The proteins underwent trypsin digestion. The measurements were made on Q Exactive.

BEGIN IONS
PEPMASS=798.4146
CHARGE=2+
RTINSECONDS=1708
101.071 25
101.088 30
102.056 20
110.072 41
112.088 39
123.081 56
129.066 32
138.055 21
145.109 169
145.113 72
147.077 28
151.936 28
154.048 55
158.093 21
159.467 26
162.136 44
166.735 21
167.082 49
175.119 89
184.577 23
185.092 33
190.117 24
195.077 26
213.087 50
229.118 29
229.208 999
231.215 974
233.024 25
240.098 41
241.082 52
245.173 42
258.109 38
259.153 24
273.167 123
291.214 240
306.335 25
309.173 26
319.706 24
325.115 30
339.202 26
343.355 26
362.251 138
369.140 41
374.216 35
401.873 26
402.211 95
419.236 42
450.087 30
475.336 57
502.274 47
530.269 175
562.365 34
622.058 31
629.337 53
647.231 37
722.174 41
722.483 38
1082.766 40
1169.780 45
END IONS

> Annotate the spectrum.
y1 = 291.214, y2 = 362.251, y3 = 475.336, y4 = 562.365, b1 = 273.167, b2 = 402.211, b3 = 530.269, b4 = 629.337, a1 = 245.173, a2 = 374.216, a3 = 502.274, immonium Q = 101.071, immonium E = 102.056, cleaved tag = 145.109

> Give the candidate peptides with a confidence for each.
[+144.1021]-QEQVEM[+15.9949]ESLAK[+144.1021] (99%)